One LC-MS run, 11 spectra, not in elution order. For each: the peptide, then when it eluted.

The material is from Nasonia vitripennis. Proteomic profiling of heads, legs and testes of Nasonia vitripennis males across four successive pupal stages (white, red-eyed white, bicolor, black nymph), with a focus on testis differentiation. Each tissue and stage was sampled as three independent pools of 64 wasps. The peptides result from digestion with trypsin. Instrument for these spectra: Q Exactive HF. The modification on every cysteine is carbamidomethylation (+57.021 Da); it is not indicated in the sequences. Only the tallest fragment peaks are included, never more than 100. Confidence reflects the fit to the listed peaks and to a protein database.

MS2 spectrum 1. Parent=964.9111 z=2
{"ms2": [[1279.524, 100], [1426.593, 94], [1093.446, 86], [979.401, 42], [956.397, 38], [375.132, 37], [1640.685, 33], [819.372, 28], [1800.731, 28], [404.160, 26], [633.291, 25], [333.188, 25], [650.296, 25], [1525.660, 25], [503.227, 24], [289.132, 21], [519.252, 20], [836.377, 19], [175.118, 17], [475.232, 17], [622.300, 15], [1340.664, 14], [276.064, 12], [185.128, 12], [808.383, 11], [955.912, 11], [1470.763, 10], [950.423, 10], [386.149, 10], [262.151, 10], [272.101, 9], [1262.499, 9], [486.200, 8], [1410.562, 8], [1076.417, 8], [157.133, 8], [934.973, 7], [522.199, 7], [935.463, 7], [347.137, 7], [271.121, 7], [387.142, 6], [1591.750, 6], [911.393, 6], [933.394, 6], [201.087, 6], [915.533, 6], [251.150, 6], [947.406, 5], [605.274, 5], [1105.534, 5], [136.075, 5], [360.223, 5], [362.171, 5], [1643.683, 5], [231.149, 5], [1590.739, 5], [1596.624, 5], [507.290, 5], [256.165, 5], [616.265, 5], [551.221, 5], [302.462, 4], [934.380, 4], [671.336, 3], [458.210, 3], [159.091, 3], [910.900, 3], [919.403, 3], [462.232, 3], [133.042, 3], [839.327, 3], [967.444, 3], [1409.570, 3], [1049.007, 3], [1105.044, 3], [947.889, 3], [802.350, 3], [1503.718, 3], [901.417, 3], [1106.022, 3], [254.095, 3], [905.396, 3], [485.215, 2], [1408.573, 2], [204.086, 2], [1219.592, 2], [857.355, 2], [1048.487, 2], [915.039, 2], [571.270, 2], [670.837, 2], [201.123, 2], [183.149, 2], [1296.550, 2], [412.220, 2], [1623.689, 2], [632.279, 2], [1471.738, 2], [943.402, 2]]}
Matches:
  KCDVFWNCWNGEASR [99%]
Fragment ions:
imm(C(cam)) 133.042
imm(W) 159.091
y1 175.118
EA internal 201.087
y2 262.151
b2-H2O 271.121
CD internal 276.064
b2 289.132
y3 333.188
DVF internal 362.171
CDV internal 375.132
b3-H2O 386.149
b3 404.160
y4 462.232
a4 475.232
b4-H2O 485.215
b4-NH3 486.200
b4 503.227
y5 519.252
CDVF internal 522.199
y6-NH3 616.265
a5 622.300
b5-H2O 632.279
y6 633.291
b5 650.296
y7-NH3 802.350
a6 808.383
y7 819.372
b6 836.377
b7-NH3 933.394
b7 950.423
prec-H2O++ 955.912
prec-NH3++ 956.397
y8 979.401
y9-NH3 1076.417
y9 1093.446
y10-NH3 1262.499
y10 1279.524
y11-H2O 1408.573
y11-NH3 1409.570
b10 1410.562
y11 1426.593
y12 1525.660
b12 1596.624
y13 1640.685
y14 1800.731
Recorded at 59.5 min

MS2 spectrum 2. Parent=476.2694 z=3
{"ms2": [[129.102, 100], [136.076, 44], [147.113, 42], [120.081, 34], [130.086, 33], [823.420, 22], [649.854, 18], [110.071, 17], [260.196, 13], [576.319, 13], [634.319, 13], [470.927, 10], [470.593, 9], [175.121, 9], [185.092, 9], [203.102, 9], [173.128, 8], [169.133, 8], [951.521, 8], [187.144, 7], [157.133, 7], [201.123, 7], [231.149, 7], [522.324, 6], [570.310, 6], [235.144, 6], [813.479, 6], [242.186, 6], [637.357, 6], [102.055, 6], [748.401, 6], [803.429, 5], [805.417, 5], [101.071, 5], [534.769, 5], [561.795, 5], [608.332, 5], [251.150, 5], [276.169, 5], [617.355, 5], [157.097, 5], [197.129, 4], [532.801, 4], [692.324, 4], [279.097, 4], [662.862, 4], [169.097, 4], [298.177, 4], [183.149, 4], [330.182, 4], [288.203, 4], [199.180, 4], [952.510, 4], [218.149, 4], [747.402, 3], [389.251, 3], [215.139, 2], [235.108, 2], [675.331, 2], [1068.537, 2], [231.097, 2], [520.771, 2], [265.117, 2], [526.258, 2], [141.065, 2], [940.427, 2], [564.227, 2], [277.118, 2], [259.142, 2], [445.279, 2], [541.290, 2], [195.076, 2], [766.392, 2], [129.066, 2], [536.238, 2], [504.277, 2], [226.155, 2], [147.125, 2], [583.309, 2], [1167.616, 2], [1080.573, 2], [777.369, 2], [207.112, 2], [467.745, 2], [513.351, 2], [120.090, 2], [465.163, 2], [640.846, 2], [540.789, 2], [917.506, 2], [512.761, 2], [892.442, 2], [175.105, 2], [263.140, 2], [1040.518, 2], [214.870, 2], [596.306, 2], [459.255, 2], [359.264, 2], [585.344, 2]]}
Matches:
  KFSLKGEDYVLK [99%]
Fragment ions:
imm(E) 102.055
imm(F) 120.081
y1-H2O 129.102
y1-NH3 130.086
imm(Y) 136.076
y1 147.113
SL-CO internal 173.128
SL internal 201.123
FS-CO internal 207.112
FS internal 235.108
YV-CO internal 235.144
y2-H2O 242.186
b2-NH3 259.142
y2 260.196
YV internal 263.140
b2 276.169
DY internal 279.097
y3 359.264
b4-NH3 459.255
GEDY internal 465.163
y8-NH3++ 467.745
prec-NH3+++ 470.593
prec-NH3+++ isotope 470.927
y4 522.324
b9-NH3++ 526.258
y9++ 532.801
b9++ 534.769
y10++ 576.319
y5 637.357
b11++ 640.846
y11++ 649.854
y6 766.392
y7-H2O 805.417
y7 823.420
y8 951.521
b9 1068.537
b10 1167.616
Recorded at 42.4 min

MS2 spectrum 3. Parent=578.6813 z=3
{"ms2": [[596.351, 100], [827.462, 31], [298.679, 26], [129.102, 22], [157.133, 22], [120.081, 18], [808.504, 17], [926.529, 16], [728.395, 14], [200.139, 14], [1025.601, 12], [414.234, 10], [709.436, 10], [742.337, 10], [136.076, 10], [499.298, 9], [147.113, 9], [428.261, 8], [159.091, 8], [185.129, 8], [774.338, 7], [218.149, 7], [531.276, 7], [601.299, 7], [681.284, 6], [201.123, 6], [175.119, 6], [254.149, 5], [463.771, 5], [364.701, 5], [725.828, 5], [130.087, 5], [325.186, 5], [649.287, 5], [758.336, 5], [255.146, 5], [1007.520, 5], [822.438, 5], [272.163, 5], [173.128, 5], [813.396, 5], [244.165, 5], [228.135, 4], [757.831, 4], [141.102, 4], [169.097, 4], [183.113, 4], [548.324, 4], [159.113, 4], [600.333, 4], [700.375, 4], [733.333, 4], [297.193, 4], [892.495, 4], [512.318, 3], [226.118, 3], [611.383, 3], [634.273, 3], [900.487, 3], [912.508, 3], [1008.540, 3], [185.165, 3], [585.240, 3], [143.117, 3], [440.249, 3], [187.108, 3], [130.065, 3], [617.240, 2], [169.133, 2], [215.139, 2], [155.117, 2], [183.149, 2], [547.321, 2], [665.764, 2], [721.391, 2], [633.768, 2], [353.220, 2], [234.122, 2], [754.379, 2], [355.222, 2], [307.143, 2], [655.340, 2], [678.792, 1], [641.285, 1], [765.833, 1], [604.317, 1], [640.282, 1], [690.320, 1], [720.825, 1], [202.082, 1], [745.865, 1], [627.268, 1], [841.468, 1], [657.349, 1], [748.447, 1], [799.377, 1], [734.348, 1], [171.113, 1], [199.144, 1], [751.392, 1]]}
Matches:
  DSLKGVQVVVIPAGVPR [99%]
Fragment ions:
PA-CO internal 141.102
PA internal 169.097
SL-CO internal 173.128
y1 175.119
SL-H2O internal 183.113
VV internal 199.144
VQ-CO internal 200.139
SL internal 201.123
PAG internal 226.118
VQ internal 228.135
GVP internal 254.149
y2-NH3 255.146
y6++ 298.679
PAGV internal 325.186
y7++ 355.222
b7++ 364.701
b8++ 414.234
y4 428.261
b9++ 463.771
y5 499.298
y6 596.351
b6 600.333
y7 709.436
b7 728.395
y8 808.504
b8 827.462
b9 926.529
b10 1025.601
Recorded at 67.8 min

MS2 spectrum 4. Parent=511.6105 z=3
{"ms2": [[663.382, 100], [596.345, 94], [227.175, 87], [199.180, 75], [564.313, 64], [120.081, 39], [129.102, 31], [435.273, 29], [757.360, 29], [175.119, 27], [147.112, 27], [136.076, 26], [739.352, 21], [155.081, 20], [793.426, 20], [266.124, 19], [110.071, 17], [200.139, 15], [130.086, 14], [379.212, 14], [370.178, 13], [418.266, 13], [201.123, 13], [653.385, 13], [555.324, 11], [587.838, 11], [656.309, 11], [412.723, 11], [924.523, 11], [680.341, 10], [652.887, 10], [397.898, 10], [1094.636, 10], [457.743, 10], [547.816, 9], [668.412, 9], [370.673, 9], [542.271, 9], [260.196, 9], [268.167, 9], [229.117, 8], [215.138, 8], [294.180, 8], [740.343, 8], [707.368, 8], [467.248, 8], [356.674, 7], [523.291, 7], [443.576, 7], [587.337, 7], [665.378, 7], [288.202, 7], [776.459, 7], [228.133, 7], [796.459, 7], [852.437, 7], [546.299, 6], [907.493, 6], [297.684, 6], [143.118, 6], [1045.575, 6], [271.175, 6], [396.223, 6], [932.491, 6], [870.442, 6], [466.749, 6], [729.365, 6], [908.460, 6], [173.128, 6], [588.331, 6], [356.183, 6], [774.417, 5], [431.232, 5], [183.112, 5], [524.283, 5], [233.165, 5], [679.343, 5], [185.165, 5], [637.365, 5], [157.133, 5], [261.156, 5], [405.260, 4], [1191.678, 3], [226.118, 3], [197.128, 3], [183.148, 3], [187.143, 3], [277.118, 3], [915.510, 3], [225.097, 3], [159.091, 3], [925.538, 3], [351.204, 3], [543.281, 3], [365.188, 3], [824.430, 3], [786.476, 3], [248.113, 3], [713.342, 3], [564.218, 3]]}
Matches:
  GAHIYNTLVEFIR [99%]
Fragment ions:
imm(H) 110.071
imm(F) 120.081
imm(Y) 136.076
y1 175.119
b3-H2O 248.113
b3 266.124
y2-NH3 271.175
y2 288.202
b7-H2O++ 370.178
b7-NH3++ 370.673
b4 379.212
y3 435.273
b5 542.271
y4-H2O 546.299
y4 564.313
b6 656.309
y5 663.382
a7 729.365
b7-H2O 739.352
b7-NH3 740.343
b7 757.360
y6 776.459
b8-H2O 852.437
b8 870.442
Further peaks fit a co-eluting peptide: ILIPGLQQLHSALK, charge 3, m/z 510.98; its peaks: y1 147.112, b2 227.175, y2 260.196, y4 418.266, y5 555.324, y8 924.523, y11 1191.678
Recorded at 74.5 min

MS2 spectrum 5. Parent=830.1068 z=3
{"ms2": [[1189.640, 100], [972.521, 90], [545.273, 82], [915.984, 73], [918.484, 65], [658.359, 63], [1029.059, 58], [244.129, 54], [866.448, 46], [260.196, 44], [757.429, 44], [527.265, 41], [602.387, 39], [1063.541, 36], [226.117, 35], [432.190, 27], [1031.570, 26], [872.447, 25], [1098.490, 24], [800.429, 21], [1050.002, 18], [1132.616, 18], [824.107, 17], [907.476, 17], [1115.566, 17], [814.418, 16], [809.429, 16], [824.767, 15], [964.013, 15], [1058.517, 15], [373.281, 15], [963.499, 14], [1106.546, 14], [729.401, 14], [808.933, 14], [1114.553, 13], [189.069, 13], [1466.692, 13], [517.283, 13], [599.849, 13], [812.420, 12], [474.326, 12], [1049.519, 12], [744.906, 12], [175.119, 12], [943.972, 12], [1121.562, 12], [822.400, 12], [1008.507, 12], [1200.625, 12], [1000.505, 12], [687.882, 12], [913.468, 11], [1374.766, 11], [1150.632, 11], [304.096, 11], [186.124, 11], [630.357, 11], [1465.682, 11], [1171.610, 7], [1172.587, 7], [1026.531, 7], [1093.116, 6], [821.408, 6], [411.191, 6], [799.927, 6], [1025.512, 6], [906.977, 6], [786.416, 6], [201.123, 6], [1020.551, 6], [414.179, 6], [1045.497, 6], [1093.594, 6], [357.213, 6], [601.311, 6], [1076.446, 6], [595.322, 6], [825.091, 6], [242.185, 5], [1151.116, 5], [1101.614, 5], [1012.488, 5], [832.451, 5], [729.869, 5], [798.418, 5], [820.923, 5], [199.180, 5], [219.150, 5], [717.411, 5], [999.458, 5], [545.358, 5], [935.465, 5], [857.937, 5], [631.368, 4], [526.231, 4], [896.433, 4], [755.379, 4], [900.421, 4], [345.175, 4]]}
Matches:
  GMDKLIVDQNGKGTISNDGATILK [99%]
Fragment ions:
GK internal 186.124
b2 189.069
IS internal 201.123
y2-H2O 242.185
DK internal 244.129
y2 260.196
b3 304.096
DKL internal 357.213
y3 373.281
b4-H2O 414.179
b4 432.190
y4 474.326
a5 517.283
b5-H2O 527.265
b5 545.273
y5 545.358
y12++ 595.322
y6 602.387
b6 658.359
y14++ 687.882
y7 717.411
y15++ 744.906
b7 757.429
y16-H2O++ 799.927
y16-NH3++ 800.429
y16++ 808.933
y16++ isotope 809.429
y8-NH3 814.418
b16-NH3++ 820.923
prec-H2O+++ 824.107
y17-NH3++ 857.937
y17++ 866.448
b8 872.447
y18-H2O++ 906.977
y18-NH3++ 907.476
y18++ 915.984
y9 918.484
b18-NH3++ 935.465
b18++ 943.972
y19-NH3++ 964.013
y19++ 972.521
b9 1000.505
y20-NH3++ 1020.551
y20++ 1029.059
y10 1031.570
b21-H2O++ 1049.519
b21-NH3++ 1050.002
b21++ 1058.517
y21++ 1093.116
b22-NH3++ 1106.546
b10 1114.553
b10 isotope 1115.566
y11 1132.616
y22++ 1150.632
b23++ 1171.610
y12 1189.640
y14 1374.766
Recorded at 54.4 min

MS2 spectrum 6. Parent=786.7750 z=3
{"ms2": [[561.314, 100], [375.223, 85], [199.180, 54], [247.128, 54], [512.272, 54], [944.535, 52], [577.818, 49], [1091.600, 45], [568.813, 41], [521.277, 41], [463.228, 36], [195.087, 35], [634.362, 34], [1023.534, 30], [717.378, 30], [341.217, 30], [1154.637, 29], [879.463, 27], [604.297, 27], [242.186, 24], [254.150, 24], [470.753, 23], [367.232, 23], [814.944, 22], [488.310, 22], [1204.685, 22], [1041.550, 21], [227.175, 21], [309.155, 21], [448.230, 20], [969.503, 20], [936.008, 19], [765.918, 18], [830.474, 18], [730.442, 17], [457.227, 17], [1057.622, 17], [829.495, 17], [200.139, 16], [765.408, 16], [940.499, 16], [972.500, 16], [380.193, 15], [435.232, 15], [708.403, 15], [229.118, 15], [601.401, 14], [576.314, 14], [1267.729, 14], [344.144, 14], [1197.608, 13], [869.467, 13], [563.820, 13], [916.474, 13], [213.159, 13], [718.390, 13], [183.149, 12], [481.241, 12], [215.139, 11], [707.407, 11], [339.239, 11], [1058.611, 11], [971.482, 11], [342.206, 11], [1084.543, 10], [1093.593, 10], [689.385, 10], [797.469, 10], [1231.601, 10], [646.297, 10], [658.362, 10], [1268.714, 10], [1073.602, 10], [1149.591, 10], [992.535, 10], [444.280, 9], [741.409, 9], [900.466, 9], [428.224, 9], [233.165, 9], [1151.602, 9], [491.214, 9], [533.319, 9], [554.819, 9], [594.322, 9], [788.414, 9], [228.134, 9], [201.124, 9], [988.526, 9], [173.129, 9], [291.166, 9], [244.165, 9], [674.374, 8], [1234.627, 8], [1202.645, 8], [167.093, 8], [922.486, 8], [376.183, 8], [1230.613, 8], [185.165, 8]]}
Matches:
  GHPGVIPPNATLIFDVELLKVE [99%]
Fragment ions:
a2 167.093
VI-CO internal 185.165
b2 195.087
LI-CO internal 199.180
VI internal 213.159
TL internal 215.139
LI internal 227.175
y2-H2O 229.118
LK internal 242.186
y2 247.128
PGV internal 254.150
PPN internal 309.155
DVE internal 344.144
PGVI internal 367.232
y3 375.223
PPNA internal 380.193
b9++ 435.232
b5 448.230
DVEL internal 457.227
b10++ 470.753
PPNAT internal 481.241
y4 488.310
FDVE internal 491.214
b11-H2O++ 512.272
b11++ 521.277
a6 533.319
b6 561.314
b12-H2O++ 568.813
b12++ 577.818
y10-NH3++ 594.322
y5 601.401
b13++ 634.362
b7 658.362
y6 730.442
b15++ 765.408
b16++ 814.944
y7 829.495
b9 869.467
b17++ 879.463
b10-H2O 922.486
b18++ 936.008
b10 940.499
y8 944.535
b19++ 992.535
b11-H2O 1023.534
b11 1041.550
y9-H2O 1073.602
y9 1091.600
b12 1154.637
y10 1204.685
b13 1267.729
Recorded at 85.1 min

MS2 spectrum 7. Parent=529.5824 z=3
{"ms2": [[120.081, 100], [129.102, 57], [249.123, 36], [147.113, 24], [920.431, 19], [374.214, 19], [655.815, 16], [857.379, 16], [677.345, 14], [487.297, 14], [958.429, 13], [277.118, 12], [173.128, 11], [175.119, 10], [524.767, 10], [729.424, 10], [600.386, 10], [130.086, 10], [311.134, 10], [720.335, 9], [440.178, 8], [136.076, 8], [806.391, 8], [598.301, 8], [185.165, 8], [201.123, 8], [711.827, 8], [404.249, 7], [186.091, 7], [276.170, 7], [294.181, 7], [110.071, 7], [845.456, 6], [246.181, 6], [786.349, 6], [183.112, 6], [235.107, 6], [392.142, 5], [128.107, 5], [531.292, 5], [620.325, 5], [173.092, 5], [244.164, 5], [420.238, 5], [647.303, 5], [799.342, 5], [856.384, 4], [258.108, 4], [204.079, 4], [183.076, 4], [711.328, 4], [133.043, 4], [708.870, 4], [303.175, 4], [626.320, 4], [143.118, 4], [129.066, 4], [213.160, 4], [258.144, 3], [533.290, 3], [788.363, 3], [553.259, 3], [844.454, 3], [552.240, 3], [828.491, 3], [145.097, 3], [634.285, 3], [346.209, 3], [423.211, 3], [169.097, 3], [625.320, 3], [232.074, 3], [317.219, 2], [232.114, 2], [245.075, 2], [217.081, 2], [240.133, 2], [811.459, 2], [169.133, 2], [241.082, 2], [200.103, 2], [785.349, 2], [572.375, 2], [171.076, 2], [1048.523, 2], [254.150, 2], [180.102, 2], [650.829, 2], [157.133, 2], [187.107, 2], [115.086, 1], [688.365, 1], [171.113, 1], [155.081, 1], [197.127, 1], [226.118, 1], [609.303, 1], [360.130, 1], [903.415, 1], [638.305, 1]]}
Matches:
  FEDFKNEGSESAVK [99%]
Fragment ions:
imm(F) 120.081
y1-H2O 129.102
y1-NH3 130.086
AV-CO internal 143.118
y1 147.113
AV internal 171.113
SE internal 217.081
ED internal 245.075
y2 246.181
a2 249.123
y5-H2O++ 258.144
FK internal 276.170
b2 277.118
y3 317.219
b3 392.142
y4 404.249
y10++ 524.767
y5 533.290
y11++ 598.301
y6 620.325
y12-NH3++ 647.303
y12++ 655.815
y7 677.345
y13-H2O++ 711.328
y13-NH3++ 711.827
y13++ 720.335
y8 806.391
y9 920.431
y10 1048.523
Recorded at 29.5 min

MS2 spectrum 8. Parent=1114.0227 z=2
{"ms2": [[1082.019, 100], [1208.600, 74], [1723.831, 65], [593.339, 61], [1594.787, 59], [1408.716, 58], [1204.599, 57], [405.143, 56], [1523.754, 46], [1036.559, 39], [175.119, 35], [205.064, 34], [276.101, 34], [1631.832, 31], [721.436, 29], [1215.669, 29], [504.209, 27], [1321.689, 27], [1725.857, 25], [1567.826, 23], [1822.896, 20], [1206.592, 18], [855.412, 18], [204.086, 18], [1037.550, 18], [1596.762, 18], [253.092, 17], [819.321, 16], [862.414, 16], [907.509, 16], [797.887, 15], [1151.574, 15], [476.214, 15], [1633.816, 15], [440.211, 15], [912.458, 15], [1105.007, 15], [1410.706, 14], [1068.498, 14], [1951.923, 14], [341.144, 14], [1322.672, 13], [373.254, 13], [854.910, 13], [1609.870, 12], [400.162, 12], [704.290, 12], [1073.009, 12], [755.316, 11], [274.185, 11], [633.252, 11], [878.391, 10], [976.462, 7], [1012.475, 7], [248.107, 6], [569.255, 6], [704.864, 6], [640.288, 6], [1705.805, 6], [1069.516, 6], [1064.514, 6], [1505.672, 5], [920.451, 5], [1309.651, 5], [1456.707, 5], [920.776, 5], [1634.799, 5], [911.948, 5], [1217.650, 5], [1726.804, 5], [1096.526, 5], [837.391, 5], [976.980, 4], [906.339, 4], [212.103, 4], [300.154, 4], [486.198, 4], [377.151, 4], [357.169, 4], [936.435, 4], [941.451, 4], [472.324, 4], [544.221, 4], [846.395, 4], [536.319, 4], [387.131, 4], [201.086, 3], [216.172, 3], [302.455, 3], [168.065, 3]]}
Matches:
  M(ox)GAEVEADSLGDEWKGYVVR [99%]
Fragment ions:
y1 175.119
AE internal 201.086
b2 205.064
b3-CH4SO 212.103
a3 248.107
y2 274.185
b3 276.101
AEV internal 300.154
b4-CH4SO 341.144
y3 373.254
a4 377.151
b4-H2O 387.131
b4 405.143
b5-CH4SO 440.211
a5 476.214
b5-H2O 486.198
b5 504.209
y4 536.319
b6-CH4SO 569.255
y5 593.339
b6 633.252
b7-CH4SO 640.288
b7 704.290
y12++ 704.864
y6 721.436
b8-CH4SO 755.316
y14++ 797.887
b8 819.321
y15++ 862.414
b9 906.339
y7 907.509
y16++ 911.948
y17++ 976.462
y8 1036.559
prec-CH4SO++ 1082.019
prec-H2O++ 1105.007
y9 1151.574
y10 1208.600
y11 1321.689
y12 1408.716
y13 1523.754
y14 1594.787
y15-H2O 1705.805
y15 1723.831
y16 1822.896
y17 1951.923
Recorded at 67.2 min

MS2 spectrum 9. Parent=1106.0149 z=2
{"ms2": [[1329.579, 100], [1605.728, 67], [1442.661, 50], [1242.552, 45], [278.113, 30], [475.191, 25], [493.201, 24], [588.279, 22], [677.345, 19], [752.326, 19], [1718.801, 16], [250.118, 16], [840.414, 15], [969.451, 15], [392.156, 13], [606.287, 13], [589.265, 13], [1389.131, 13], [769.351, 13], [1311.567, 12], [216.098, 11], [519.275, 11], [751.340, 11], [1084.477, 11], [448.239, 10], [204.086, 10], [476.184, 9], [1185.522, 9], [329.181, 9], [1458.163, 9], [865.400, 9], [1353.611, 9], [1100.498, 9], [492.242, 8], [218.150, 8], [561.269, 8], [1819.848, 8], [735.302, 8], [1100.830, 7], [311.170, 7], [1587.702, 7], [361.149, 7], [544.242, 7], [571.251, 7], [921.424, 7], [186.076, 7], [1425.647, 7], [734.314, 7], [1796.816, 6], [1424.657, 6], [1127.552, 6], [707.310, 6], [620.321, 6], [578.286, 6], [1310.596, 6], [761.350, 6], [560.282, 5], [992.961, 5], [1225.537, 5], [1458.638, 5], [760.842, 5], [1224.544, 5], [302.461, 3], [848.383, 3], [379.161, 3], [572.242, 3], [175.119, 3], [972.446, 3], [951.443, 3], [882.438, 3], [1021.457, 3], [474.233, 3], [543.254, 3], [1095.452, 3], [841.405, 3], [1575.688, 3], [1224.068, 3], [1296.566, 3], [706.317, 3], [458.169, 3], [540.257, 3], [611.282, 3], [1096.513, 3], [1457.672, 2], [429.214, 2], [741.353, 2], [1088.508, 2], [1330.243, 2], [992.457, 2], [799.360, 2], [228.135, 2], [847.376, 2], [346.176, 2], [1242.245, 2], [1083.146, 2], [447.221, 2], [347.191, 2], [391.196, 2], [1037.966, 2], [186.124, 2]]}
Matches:
  NYNTLYISGTDEYGTATEAK [90%]
Fragment ions:
NT internal 216.098
y2 218.150
a2 250.118
b2 278.113
y3-H2O 329.181
y3 347.191
YNT-H2O internal 361.149
YNT internal 379.161
b3 392.156
y4 448.239
b4-H2O 475.191
b4-NH3 476.184
YNTL internal 492.242
b4 493.201
y5 519.275
b5-H2O 588.279
b5-NH3 589.265
b5 606.287
y6 620.321
y7 677.345
a6 741.353
b6-H2O 751.340
b6-NH3 752.326
b6 769.351
y8 840.414
b7-NH3 865.400
b7 882.438
b8-H2O 951.443
y10 1084.477
y11 1185.522
b11-H2O 1224.544
b11-NH3 1225.537
b11 1242.552
y13-H2O 1311.567
y13 1329.579
y14-H2O 1424.657
y14-NH3 1425.647
y14 1442.661
y15-H2O 1587.702
y15 1605.728
y16 1718.801
y17 1819.848
Recorded at 59.7 min

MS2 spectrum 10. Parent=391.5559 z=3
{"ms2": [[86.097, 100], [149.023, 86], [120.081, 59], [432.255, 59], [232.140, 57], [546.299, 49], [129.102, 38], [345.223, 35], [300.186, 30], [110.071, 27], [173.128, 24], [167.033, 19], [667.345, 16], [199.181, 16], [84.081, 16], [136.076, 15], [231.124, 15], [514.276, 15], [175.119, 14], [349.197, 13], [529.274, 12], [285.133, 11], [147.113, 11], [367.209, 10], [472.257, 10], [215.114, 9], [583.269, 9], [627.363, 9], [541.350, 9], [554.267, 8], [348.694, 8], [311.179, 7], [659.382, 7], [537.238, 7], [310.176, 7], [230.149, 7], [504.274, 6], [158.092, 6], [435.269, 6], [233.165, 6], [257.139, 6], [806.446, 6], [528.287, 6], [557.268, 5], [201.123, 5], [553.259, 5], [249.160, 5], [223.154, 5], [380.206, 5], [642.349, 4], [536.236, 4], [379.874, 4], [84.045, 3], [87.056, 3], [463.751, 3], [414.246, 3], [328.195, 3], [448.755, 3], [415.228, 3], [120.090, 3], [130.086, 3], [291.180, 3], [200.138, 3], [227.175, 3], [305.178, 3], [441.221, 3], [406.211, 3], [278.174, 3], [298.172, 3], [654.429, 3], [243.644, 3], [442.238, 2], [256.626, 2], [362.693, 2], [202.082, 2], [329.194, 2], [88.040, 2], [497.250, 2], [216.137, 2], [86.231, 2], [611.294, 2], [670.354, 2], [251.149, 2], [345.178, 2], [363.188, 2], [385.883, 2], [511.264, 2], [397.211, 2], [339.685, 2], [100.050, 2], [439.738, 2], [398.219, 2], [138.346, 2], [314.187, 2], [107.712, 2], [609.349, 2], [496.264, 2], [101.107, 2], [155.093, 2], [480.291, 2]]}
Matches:
  TKHFLNSLGR [98%]
Fragment ions:
imm(K-NH3) 84.081
imm(L/I) 86.097
imm(N) 87.056
imm(K) 101.107
imm(H) 110.071
imm(F) 120.081
y1-NH3 158.092
SL-CO internal 173.128
y1 175.119
SL internal 201.123
NS internal 202.082
y2-NH3 215.114
b2 230.149
y2 232.140
HF-CO internal 257.139
HF internal 285.133
b5-H2O++ 305.178
b5++ 314.187
y3-NH3 328.195
y3 345.223
b3-H2O 349.197
b6-NH3++ 362.693
b3 367.209
prec-NH3+++ 385.883
HFL internal 398.219
b7-NH3++ 406.211
y4-H2O 414.246
y4-NH3 415.228
y4 432.255
y8++ 472.257
b4-H2O 496.264
b4-NH3 497.250
b4 514.276
y5-H2O 528.287
y5-NH3 529.274
y5 546.299
b5-H2O 609.349
b5 627.363
y6-NH3 642.349
y6 659.382
y7 806.446
Recorded at 23.5 min

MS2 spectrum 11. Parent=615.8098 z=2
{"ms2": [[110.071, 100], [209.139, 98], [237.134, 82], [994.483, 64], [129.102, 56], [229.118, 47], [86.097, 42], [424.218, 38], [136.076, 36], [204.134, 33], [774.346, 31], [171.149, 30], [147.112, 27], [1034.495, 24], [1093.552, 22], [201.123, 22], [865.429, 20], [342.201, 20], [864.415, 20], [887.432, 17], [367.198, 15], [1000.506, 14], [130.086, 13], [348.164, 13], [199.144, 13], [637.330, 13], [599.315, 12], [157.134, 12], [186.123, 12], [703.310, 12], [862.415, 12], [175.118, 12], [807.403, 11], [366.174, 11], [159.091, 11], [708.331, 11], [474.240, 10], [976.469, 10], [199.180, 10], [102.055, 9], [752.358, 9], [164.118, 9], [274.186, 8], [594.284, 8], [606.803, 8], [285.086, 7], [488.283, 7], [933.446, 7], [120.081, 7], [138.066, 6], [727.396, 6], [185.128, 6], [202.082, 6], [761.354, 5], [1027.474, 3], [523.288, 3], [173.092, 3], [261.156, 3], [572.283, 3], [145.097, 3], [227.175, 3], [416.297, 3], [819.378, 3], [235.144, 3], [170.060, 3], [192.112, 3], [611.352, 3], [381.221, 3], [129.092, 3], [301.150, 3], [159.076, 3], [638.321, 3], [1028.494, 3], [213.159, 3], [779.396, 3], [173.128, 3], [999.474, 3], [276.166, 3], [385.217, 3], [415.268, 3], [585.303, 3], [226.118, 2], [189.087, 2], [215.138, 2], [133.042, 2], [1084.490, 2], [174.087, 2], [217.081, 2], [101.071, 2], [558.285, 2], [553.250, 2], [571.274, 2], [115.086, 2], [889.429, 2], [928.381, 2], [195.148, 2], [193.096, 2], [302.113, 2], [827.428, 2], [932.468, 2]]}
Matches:
  HVELDNVGYGK [99%]
Fragment ions:
imm(L/I) 86.097
imm(E) 102.055
imm(H) 110.071
y1-H2O 129.102
y1-NH3 130.086
imm(Y) 136.076
y1 147.112
y2-H2O 186.123
y2 204.134
a2 209.139
b2 237.134
b3-H2O 348.164
b3 366.174
y3 367.198
y4 424.218
y5 523.288
b5 594.284
prec-H2O++ 606.803
y6 637.330
b6 708.331
y7 752.358
b7 807.403
b8 864.415
y8 865.429
y9-H2O 976.469
y9 994.483
b9 1027.474
b10 1084.490
y10 1093.552
Further peaks fit a co-eluting peptide: VEIIANDQGNR, charge 2, m/z 614.82; its peaks: y1 175.118, b2 229.118, b3 342.201, y4 474.240, y6 703.310, y7 774.346, y8 887.432
Recorded at 31.1 min